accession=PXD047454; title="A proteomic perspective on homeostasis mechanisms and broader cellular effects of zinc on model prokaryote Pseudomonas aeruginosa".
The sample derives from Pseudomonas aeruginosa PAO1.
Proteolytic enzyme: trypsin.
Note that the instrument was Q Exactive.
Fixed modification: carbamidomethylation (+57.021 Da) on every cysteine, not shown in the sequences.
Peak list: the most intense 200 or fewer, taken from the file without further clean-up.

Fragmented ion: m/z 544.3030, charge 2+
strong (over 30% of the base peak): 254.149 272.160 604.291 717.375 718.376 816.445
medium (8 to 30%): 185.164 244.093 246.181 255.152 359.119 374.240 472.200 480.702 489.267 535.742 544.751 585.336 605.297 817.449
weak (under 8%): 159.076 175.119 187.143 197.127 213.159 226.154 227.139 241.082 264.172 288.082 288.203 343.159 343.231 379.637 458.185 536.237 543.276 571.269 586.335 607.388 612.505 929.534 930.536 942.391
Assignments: 246.181 = y2, 374.240 = y4, 489.267 = y5, 604.291 = y6, 717.375 = y7, 816.445 = y8, 929.534 = y9, 159.076 = b2, 272.160 = b3, 254.149 = b3-H2O, 185.164 = LV-CO internal, 213.159 = LV internal, 244.093 = DGA internal, 288.082 = DDG internal, 343.159 = DGAV internal, 359.119 = DDGA internal, 255.152 = b3-H2O M+1, 605.297 = y6 M+1, 718.376 = y7 M+1, 817.449 = y8 M+1, 930.536 = y9 M+1
Match: GTLVLDDGAVK (99%)
Calculated mass: 1086.5921 Da; Backbone bonds with an ion: 7 of 10; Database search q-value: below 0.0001; Protein's organism: Pseudomonas aeruginosa; Observed mass: 1086.591 Da